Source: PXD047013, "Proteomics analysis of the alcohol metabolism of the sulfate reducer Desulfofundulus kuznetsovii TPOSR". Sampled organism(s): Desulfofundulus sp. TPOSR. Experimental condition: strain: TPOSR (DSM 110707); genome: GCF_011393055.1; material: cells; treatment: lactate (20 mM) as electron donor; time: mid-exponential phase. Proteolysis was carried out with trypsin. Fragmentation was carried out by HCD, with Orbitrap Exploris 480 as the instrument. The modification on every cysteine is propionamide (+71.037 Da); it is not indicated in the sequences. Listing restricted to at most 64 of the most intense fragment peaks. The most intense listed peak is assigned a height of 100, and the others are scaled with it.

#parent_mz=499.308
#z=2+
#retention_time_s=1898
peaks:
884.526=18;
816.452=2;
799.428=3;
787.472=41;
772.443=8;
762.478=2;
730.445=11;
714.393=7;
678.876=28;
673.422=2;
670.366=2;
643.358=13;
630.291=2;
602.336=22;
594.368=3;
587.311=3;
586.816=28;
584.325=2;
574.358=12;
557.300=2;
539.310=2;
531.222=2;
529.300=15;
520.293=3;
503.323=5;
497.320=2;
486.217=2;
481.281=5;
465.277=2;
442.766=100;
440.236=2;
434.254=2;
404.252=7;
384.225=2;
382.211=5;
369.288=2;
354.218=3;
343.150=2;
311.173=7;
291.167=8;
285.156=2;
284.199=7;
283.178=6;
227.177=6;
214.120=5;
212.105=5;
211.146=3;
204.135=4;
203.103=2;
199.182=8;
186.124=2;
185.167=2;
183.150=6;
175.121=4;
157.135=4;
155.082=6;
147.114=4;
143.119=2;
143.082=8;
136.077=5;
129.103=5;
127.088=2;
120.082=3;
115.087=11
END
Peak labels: internal-PG-CO (127.088), y1-H2O (129.103), y1 (147.114), internal-PG (155.082), a2 (183.150), y2-H2O (186.124), y2 (204.135), b2 (211.146), internal-PGG (212.105), internal-GGV (214.120), internal-AVL (284.199), internal-GGVA (285.156), y3 (291.167), internal-PGGV (311.173), internal-PGGVA (382.211), y4 (404.252), y10-NH3++ (434.254), y10++ (442.766), internal-PGGVAV (481.281), y5 (503.323), y6 (574.358), b7 (594.368), y7 (673.422), y8 (730.445), y9 (787.472), y10 (884.526)
Possible identities: {"IPGGVAVLSGK": "high"}
Monoisotopic mass: 996.5968 Da; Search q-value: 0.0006; Peptide ends: one end was not made by the enzyme; Residues whose order the peaks leave open: none